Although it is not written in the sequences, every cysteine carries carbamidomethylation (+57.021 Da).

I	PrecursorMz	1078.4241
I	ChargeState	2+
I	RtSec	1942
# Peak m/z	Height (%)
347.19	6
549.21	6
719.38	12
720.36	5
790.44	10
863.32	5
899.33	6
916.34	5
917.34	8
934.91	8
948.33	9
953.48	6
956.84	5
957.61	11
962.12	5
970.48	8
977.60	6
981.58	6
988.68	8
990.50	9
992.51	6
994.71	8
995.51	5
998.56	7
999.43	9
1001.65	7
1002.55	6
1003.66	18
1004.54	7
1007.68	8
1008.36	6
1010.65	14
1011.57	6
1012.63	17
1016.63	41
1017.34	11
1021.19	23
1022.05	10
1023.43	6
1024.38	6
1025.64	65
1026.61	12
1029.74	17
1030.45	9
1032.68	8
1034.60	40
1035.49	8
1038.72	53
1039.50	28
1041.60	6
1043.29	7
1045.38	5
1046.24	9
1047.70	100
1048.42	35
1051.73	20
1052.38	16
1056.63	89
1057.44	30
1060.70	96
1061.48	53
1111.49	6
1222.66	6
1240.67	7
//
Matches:
1. DGAPLMYDETGYAGLSDTAR + an iron(III) ion in place of three protons (+52.911 Da) (site open) | 40%
2. another sequence or form | 60%
Neutral mass: 2154.834 Da
Peak identities: 347.19 [y(3)]; 549.21 [y(5)]; 719.38 [y(7)]; 790.44 [y(8)]; 953.48 [y(9)]; 1010.65 [y(10)]; 1111.49 [y(11)]; 1021.19 [y(19)++]; 863.32 [b(8)]; 1045.38 [b(9)]; 1017.34 [a(9)]; 1011.57 [y(10) isotope]

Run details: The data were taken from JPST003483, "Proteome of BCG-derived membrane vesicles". Derived from Mycobacterium tuberculosis variant bovis BCG. Sample conditions: strain: BCG; material: membrane vesicles; extract: SDS-PAGE in-gel tryptic digest. Proteins were subjected to digestion with trypsin. The measurements were made on LTQ Orbitrap Velos Pro. Fragment m/z values are accurate only to about 0.5.